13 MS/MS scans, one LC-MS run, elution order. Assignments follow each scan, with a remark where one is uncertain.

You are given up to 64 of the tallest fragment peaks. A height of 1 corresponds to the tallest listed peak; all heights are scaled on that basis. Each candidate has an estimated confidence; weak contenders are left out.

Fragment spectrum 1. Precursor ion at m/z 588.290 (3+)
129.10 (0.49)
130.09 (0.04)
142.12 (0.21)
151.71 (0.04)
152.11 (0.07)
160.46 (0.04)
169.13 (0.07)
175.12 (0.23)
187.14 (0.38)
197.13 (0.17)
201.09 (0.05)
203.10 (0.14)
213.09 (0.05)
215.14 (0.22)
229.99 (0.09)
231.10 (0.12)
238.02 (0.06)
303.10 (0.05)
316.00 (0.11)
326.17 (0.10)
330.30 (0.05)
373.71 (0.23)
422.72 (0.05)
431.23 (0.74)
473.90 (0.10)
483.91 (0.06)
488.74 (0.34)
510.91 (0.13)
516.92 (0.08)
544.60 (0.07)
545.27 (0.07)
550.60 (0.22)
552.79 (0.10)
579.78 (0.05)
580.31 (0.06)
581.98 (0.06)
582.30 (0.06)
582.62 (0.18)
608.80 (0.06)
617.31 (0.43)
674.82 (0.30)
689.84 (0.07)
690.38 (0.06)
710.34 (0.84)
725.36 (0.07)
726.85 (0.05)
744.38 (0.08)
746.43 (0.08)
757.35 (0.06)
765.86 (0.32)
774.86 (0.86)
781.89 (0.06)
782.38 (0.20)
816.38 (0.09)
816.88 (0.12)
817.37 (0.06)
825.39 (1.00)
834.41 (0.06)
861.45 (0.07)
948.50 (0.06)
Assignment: ITEADEKN[+0.9840]DRTSLNR 0.99
Elemental formula: C70H119N23O30
Backbone bonds with an ion: 10 of 14
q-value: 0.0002
Assigned peaks: y1 175.12 | a2 187.14 | b2-H2O 197.13 | int(EA) 201.09 | int(TE-CO) 203.10 | int(TE-H2O) 213.09 | b2 215.14 | int(TE) 231.10 | b3-H2O 326.17 | y6(2+) 373.71 | y7-NH3(2+) 422.72 | y7(2+) 431.23 | y12(3+) 473.90 | y8(2+) 488.74 | y14(3+) 550.60 | y9(2+) 552.79 | precursor-NH3(3+) 582.62 | y10-NH3(2+) 608.80 | y10(2+) 617.31 | y11(2+) 674.82 | y12(2+) 710.34 | y6 746.43 | y13-H2O(2+) 765.86 | y13(2+) 774.86 | y14-H2O(2+) 816.38 | y14-NH3(2+) 816.88 | y14(2+) 825.39 | y7 861.45

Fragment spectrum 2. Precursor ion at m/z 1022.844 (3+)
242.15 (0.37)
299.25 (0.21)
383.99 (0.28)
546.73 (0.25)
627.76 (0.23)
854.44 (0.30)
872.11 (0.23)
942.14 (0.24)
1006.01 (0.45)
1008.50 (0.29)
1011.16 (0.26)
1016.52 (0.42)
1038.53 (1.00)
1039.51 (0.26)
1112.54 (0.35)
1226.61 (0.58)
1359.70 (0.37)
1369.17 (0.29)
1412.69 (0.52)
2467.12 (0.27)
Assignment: LQSGEVTKEERQPASAQSTPSTTPHSSPK as its M+1 isotope 0.60
Assigned peaks: b2 242.15 | y8 854.44 | y27(3+) 942.14 | precursor-H2O(3+) 1016.52 | y10 1038.53 | y12 1226.61 | y26(2+) 1369.17 | y27(2+) 1412.69

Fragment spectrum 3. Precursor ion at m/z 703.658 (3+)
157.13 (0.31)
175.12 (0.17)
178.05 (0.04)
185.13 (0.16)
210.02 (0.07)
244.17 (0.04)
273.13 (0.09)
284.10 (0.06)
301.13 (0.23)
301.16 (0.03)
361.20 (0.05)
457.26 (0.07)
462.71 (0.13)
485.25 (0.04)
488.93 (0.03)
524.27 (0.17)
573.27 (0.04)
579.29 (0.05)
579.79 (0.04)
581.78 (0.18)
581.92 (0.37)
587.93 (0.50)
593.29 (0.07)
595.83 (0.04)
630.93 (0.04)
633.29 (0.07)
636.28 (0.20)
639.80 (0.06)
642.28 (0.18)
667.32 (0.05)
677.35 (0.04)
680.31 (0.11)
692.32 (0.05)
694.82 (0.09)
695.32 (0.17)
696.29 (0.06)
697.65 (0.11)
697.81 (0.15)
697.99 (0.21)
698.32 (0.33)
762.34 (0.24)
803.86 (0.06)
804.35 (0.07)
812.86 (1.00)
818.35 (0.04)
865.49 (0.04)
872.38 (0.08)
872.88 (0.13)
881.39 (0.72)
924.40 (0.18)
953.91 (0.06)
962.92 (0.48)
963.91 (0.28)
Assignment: ALYHTEERGQPC[+57.0215]SQNYR 0.99
Elemental formula: C88H133N29O30S
Backbone bonds with an ion: 8 of 16
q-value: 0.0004
Assigned peaks: a2 157.13 | y1 175.12 | b2 185.13 | int(YH-CO) 273.13 | int(YH) 301.13 | a4 457.26 | y7(2+) 462.71 | b4 485.25 | y14(3+) 587.93 | b10(2+) 593.29 | y10(2+) 633.29 | y15(3+) 642.28 | precursor-H2O(3+) 697.65 | y11(2+) 697.81 | precursor-NH3(3+) 697.99 | precursor-NH3(3+)+i 698.32 | y12(2+) 762.34 | y13-H2O(2+) 803.86 | y13-NH3(2+) 804.35 | y13(2+) 812.86 | y14-H2O(2+) 872.38 | y14-H2O(2+)+i 872.88 | y14(2+) 881.39 | y7 924.40 | y15-H2O(2+) 953.91 | y15(2+) 962.92

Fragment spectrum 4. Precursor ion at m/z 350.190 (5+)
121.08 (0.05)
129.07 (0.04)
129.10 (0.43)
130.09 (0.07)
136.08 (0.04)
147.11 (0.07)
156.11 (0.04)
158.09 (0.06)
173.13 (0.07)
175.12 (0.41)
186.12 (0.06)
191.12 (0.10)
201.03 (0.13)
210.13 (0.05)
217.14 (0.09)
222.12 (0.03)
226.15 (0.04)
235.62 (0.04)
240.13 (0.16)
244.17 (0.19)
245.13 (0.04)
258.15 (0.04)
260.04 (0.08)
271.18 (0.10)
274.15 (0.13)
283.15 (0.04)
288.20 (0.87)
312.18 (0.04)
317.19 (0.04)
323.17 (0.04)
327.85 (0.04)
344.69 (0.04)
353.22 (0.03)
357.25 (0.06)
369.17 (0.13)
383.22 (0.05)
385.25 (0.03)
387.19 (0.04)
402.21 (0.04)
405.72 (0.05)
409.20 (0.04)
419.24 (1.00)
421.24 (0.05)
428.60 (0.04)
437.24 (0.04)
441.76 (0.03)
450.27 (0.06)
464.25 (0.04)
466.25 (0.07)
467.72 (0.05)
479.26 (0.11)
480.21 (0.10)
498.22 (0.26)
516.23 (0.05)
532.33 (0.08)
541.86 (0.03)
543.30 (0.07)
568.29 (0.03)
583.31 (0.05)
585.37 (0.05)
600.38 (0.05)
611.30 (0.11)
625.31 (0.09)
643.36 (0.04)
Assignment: AFGGQSLKFGKGGQAHR as its M+1 isotope 0.99
Elemental formula: C77H120N26O21
Backbone bonds with an ion: 9 of 16
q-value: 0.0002
Assigned peaks: y1-NH3 158.09 | y1 175.12 | a2 191.12 | y2 312.18 | y3 383.22 | y8(2+) 405.72 | y9(2+) 479.26 | y10(2+) 543.30 | y5 568.29 | y6 625.31 | y12(2+) 643.36

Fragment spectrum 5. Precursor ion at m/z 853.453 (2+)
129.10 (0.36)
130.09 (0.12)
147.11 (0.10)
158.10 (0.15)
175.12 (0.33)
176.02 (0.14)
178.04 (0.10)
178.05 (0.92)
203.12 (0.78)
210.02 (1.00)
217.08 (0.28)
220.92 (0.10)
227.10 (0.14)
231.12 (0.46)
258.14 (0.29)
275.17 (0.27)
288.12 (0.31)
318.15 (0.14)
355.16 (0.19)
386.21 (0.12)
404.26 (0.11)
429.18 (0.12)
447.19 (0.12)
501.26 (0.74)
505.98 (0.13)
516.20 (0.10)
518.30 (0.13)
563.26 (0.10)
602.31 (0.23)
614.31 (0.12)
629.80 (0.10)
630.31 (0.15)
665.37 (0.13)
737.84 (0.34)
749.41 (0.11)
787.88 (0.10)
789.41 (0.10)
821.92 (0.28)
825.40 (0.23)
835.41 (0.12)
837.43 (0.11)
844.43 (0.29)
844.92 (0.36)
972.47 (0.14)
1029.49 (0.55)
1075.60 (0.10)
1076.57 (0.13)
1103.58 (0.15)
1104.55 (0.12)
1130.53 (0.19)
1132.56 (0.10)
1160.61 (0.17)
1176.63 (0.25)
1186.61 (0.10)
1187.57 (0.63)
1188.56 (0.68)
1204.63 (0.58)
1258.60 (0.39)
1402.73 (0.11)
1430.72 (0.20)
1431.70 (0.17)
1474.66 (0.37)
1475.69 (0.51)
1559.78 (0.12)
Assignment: YNERISGLGLTPEQK as its M+1 isotope 0.90
Elemental formula: C74H121N21O25
Backbone bonds with an ion: 4 of 14
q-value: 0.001
Assigned peaks: y1-H2O 129.10 | y1-NH3 130.09 | y1 147.11 | y2-NH3 258.14 | y2 275.17 | int(PEQ) 355.16 | y3-H2O 386.21 | y4 501.26 | y5 602.31 | precursor-NH3(2+) 844.43 | precursor-NH3(2+)+i 844.92 | b10 1103.58 | a11 1176.63 | b11 1204.63 | a13 1402.73 | b13 1430.72

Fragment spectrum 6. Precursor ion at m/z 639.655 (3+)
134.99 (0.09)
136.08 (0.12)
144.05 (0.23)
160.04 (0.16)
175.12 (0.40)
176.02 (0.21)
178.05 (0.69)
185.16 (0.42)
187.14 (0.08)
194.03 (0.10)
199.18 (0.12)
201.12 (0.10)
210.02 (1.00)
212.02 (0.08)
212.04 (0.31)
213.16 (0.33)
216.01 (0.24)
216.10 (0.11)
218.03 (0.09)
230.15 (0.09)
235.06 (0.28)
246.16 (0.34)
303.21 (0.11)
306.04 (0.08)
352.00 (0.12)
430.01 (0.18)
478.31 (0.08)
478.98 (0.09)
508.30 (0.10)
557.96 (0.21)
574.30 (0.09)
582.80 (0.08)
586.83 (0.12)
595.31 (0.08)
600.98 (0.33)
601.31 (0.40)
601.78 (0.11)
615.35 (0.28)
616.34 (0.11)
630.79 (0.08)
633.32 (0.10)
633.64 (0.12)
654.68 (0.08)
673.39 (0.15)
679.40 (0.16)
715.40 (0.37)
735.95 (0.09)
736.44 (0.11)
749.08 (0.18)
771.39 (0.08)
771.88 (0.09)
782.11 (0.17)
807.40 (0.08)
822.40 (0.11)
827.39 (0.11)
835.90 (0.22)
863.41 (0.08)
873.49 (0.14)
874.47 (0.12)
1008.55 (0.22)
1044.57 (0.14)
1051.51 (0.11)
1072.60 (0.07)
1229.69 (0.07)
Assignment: DEARRLEESDVLQEAR as its M+1 isotope 0.80
Assigned peaks: y1 175.12 | y2 246.16 | y14(3+) 557.96 | y15(3+) 600.98 | y15(3+)+i 601.31 | y5 616.34 | precursor-H2O(3+) 633.32 | precursor-NH3(3+) 633.64 | y6 715.40 | b14-NH3(2+) 827.39 | b14(2+) 835.90

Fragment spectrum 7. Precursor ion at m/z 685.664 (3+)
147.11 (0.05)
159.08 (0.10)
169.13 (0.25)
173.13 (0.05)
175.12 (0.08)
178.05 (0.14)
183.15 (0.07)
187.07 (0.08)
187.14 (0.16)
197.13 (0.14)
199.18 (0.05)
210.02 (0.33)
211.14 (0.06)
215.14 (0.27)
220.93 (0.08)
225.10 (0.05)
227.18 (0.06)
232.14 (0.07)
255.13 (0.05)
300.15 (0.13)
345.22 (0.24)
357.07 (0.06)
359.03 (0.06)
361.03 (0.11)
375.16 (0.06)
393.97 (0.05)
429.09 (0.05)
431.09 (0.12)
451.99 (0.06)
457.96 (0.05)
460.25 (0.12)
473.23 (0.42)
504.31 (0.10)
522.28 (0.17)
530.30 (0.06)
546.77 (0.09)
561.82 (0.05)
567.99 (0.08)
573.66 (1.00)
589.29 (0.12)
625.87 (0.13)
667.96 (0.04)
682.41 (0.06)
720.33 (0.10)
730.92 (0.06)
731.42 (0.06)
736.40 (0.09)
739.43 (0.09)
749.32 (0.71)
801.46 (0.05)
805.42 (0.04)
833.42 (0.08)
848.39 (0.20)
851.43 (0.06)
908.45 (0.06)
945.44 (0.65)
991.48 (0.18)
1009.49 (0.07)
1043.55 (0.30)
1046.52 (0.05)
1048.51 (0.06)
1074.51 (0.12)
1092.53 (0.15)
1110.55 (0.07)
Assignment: N[+0.9840]ALVSHLDGTTPVC[+57.0215]EDIGR 0.99
Elemental formula: C85H139N25O32S
Backbone bonds with an ion: 12 of 18
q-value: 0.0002
Assigned peaks: a2 159.08 | int(PV-CO) 169.13 | y1 175.12 | b2 187.07 | int(PV) 197.13 | int(SH) 225.10 | y2 232.14 | b3 300.15 | y3 345.22 | y6(2+) 375.16 | y4 460.25 | y8(2+) 473.23 | b11-H2O(2+) 546.77 | y5 589.29 | y6 749.32 | b8-H2O 833.42 | y7 848.39 | b8 851.43 | y8 945.44 | b10-H2O 991.48 | b10 1009.49 | b11-H2O 1092.53 | b11 1110.55

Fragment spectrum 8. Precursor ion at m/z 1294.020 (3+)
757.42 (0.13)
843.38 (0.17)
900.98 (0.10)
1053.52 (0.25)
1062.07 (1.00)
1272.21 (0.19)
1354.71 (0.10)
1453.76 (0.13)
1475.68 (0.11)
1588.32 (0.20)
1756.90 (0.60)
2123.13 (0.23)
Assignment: VTIYQVPLPKDSTGAADPPQPHIVGIQSPDQQAALAR as its M+1 isotope 0.60
Assigned peaks: y7 757.42 | y17(2+) 900.98 | y20(2+) 1062.07 | y13 1354.71 | y14 1453.76 | y31(2+) 1588.32 | b17 1756.90 | y20 2123.13

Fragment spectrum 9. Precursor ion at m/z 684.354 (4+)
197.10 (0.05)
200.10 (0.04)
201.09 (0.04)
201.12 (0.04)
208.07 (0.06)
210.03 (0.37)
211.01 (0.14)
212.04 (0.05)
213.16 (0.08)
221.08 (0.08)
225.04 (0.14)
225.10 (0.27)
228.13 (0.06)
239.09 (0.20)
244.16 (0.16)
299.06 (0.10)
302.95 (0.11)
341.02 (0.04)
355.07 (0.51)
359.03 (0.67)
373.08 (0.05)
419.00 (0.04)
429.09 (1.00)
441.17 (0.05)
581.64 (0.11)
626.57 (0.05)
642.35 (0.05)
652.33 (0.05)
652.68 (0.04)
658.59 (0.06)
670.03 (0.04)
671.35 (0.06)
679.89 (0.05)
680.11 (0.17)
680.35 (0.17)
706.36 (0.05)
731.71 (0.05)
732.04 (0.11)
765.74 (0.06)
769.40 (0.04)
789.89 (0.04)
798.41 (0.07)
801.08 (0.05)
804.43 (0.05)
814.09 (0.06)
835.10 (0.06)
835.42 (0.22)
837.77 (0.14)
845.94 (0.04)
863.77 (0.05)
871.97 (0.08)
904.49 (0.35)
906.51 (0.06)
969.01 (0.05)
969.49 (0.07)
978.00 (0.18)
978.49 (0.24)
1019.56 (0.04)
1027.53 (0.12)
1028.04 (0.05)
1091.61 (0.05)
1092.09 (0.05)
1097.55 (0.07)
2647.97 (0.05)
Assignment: no peptide assigned

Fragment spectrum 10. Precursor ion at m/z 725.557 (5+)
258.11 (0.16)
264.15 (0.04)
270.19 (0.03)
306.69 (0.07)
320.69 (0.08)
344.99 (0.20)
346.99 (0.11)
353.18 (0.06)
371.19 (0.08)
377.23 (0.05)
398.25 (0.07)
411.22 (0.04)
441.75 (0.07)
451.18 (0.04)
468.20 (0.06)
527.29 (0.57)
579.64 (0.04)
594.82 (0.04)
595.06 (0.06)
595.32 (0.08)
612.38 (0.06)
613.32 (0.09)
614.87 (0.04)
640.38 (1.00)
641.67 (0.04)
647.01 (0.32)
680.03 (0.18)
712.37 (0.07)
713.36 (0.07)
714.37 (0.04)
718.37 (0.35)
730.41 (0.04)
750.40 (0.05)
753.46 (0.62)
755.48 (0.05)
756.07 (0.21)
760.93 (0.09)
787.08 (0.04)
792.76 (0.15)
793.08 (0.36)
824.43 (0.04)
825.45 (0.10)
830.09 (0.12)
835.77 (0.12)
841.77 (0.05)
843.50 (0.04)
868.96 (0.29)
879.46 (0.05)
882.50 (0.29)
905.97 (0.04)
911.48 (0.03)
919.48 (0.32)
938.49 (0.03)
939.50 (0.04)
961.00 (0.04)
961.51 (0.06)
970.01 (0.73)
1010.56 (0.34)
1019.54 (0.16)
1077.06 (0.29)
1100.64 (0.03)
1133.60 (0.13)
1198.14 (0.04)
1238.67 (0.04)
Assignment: unknown

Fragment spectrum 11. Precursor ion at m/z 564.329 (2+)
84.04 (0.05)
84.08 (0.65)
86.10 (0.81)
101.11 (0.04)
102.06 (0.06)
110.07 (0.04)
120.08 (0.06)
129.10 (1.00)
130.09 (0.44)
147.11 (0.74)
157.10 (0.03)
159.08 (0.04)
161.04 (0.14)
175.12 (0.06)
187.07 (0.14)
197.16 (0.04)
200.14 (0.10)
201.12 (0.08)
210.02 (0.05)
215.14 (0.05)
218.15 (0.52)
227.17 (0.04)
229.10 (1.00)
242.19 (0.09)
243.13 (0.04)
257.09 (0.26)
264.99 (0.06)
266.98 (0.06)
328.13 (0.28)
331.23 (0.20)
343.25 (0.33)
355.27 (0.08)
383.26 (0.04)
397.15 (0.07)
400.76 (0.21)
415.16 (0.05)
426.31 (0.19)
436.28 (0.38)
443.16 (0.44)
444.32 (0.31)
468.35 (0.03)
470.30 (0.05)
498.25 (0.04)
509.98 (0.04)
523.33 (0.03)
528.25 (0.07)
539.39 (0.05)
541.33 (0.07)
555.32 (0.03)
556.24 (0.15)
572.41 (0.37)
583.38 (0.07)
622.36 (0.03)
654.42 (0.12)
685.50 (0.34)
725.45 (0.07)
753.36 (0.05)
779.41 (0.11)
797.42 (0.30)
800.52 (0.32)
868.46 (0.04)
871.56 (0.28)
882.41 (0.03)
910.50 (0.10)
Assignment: C[+39.9949]IADLKLLAK 0.75
Assigned peaks: imm K-NH3 84.08 | imm L/I 86.10 | imm K 101.11 | y1-H2O 129.10 | y1-NH3 130.09 | y1 147.11 | int(AD-CO) 159.08 | int(AD) 187.07 | y2-H2O 200.14 | y2-NH3 201.12 | y2 218.15 | int(LL) 227.17 | a2 229.10 | int(LK) 242.19 | b2 257.09 | b3 328.13 | y3 331.23 | y6(2+) 343.25 | int(LKL) 355.27 | y7(2+) 400.76 | a4 415.16 | y4-H2O 426.31 | y8(2+) 436.28 | b4 443.16 | y4 444.32 | int(LKLL) 468.35 | int(DLKL) 470.30 | a5 528.25 | precursor-H2O(2+) 555.32 | b5 556.24 | y5 572.41 | y6 685.50 | b7-H2O 779.41 | b7 797.42 | y7 800.52 | y8 871.56 | b8 910.50

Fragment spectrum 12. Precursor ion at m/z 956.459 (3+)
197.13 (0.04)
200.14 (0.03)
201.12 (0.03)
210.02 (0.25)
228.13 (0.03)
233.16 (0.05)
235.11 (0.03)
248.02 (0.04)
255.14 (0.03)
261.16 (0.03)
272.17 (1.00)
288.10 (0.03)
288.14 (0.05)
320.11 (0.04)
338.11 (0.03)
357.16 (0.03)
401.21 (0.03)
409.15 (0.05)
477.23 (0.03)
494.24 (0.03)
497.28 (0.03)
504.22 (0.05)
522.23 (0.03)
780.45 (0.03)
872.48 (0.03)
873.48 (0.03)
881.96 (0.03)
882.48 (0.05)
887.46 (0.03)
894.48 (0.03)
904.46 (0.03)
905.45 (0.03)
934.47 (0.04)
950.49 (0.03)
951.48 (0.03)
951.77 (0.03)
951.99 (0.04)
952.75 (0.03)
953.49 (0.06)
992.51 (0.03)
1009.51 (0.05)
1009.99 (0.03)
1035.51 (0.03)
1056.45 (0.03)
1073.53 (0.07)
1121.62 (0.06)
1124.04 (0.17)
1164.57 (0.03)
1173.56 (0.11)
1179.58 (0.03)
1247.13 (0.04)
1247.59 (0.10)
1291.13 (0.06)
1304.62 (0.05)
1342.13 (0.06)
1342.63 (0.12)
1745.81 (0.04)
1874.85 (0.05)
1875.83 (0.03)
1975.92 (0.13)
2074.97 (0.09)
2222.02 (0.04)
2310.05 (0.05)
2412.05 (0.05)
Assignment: ALCSFVTEDEVEWMRQAGLLTTDPR 0.90
Elemental formula: C124H195N33O41S2
Backbone bonds with an ion: 8 of 24
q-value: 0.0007
Assigned peaks: int(VT) 201.12 | int(SF) 235.11 | y2-NH3 255.14 | y2 272.17 | b3 288.14 | int(CSF-H2O) 320.11 | int(CSF) 338.11 | b4-H2O 357.16 | a5 494.24 | b5-H2O 504.22 | b5 522.23 | y8 872.48 | y8+i 873.48 | y16(2+) 951.48 | y18(2+) 1073.53 | y19(2+) 1124.04 | y20-H2O(2+) 1164.57 | y20(2+) 1173.56 | y23(2+) 1342.13 | y23(2+)+i 1342.63

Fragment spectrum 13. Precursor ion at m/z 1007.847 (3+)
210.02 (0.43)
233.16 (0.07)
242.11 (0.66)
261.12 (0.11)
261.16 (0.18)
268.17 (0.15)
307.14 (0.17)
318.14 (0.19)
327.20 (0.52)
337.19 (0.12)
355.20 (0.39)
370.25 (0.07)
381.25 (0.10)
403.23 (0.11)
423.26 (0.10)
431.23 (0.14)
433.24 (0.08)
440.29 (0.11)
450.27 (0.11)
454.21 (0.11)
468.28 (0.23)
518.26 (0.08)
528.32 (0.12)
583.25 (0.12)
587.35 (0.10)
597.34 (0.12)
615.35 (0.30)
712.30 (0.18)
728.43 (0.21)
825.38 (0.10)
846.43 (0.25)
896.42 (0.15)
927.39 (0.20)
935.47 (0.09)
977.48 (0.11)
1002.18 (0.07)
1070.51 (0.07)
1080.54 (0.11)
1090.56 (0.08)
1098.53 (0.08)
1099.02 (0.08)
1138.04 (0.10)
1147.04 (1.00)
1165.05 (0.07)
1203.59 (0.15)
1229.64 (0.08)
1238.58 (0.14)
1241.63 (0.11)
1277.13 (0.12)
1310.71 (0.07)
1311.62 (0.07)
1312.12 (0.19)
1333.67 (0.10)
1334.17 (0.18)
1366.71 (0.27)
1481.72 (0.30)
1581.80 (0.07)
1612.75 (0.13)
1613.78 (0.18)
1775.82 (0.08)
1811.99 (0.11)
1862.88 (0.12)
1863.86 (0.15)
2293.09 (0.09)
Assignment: SPGIIFIPGYLSYMN[+0.9840]GTKALAIEEFC[+57.0215]K as its M+1 isotope 0.90
Elemental formula: C140H214N30O40S2
Backbone bonds with an ion: 18 of 26
Assigned peaks: int(IF-CO) 233.16 | b3 242.11 | int(IF) 261.16 | int(PGI) 268.17 | y2 307.14 | int(PGY) 318.14 | a4 327.20 | b4-H2O 337.19 | b4 355.20 | int(PGII) 381.25 | int(IPGY) 431.23 | a5 440.29 | b5-H2O 450.27 | y3 454.21 | b5 468.28 | int(PGYLS) 518.26 | int(PGIIF) 528.32 | y4 583.25 | a6 587.35 | b6-H2O 597.34 | b6 615.35 | y5 712.30 | b7 728.43 | y6 825.38 | y7 896.42 | y9 1080.54 | y19(2+) 1098.53 | y20-H2O(2+) 1138.04 | y20(2+) 1147.04 | y21(2+) 1203.59 | y22(2+) 1277.13 | y23(2+) 1333.67 | y23(2+)+i 1334.17 | y12 1366.71 | y13 1481.72 | y14 1612.75 | y15 1775.82 | y16 1862.88 | y20 2293.09

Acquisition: Species listed for the study: Homo sapiens and Mus musculus. Proteolysis: trypsin. Measured on Q Exactive.